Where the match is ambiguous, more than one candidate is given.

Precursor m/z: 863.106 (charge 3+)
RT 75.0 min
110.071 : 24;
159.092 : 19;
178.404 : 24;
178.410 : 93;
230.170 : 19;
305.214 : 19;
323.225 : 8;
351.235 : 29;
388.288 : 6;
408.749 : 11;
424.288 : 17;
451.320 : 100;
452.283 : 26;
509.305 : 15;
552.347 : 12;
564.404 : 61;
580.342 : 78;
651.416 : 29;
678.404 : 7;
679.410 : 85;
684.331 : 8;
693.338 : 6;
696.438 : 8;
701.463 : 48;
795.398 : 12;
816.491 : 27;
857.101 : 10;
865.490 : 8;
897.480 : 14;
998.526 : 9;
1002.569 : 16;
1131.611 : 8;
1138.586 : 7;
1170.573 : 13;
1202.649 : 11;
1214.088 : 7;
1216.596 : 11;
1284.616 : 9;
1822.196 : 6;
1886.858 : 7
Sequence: (tmtpro)-FGAVW(diox)TGDNTAEWDHLK(tmtpro)
Conf.: 90%
Elemental formula: C105[13C]14H173N25[15N]4O35
Matched intensity: 76%
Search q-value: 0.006
Protein match: Neutral alpha-glucosidase AB (GANAB, Q14697)
Observed mass: 2586.296 Da
Residues whose order the peaks leave open: G7-D8
Annotation: 110.071 = Imm-H, 159.092 = Imm-W, 305.214 = cleaved tag, 351.235 = y3²⁺, 408.749 = y4²⁺, 424.288 = a1, 451.320 = y1, 452.283 = b1, 509.305 = b2, 552.347 = a3, 564.404 = y2, 580.342 = b3, 651.416 = a4, 679.410 = b4, 701.463 = y3, 795.398 = y11²⁺, 816.491 = y4, 857.101 = precursor-H2O³⁺, 897.480 = b5, 998.526 = b6, 1002.569 = y5, 1131.611 = y6, 1170.573 = b8, 1202.649 = y7, 1284.616 = b9, 1886.858 = b14

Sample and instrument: Derived from Homo sapiens. Sample conditions: strain: HCT116; material: cell lysate; extract: soluble fraction after 48-58 °C heat gradient; multiplexed treatments: water control, O-acetyl-ADP-ribose, ADP-ribose, nicotinamide, NAD, AMP (1 mM each). The sample was digested using trypsin. Spectra were acquired by HCD fragmentation; the instrument was Orbitrap Fusion Lumos.